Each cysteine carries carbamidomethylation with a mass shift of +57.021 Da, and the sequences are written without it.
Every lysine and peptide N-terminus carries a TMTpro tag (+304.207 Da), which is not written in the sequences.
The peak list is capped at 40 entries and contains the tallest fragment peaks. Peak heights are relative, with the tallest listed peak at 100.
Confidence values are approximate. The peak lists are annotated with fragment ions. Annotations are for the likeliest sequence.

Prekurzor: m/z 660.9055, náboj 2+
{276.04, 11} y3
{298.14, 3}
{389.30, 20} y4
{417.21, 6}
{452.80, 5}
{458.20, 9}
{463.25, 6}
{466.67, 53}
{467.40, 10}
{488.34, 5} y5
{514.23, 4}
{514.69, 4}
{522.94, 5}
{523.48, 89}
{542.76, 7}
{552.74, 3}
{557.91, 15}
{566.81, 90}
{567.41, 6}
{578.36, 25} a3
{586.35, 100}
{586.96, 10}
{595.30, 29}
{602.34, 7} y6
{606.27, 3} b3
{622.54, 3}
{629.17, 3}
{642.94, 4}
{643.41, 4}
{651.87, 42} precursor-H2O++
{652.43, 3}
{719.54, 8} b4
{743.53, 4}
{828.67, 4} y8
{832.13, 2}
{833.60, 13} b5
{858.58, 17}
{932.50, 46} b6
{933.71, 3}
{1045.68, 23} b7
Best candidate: STLLNVLSGL (0.99)
Formula: C53[13C]7H106N12[15N]2O18 | Calculated monoisotopic mass: 1319.7985 Da | Explained intensity: 30% | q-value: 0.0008 | Source protein: ABC-type organic anion transporter ABCA8A (Abca8a, Q8K442) | Taxon: Mus musculus | Observed mass: 1319.796 Da

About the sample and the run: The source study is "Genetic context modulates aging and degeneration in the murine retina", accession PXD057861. The sample is from Mus musculus. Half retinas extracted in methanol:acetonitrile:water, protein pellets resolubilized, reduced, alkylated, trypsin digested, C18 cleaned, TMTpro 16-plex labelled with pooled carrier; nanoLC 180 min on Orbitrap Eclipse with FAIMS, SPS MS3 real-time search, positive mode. Conditions of this sample: material: retina; mixed conditions: nine mouse strains at 4, 12 and 18 months, both sexes, plus pooled carrier channel. Digestion: trypsin. The fragmentation method was CID, and the measurements were made on Orbitrap Eclipse. MS2 resolution: low (0.5 m/z tolerance).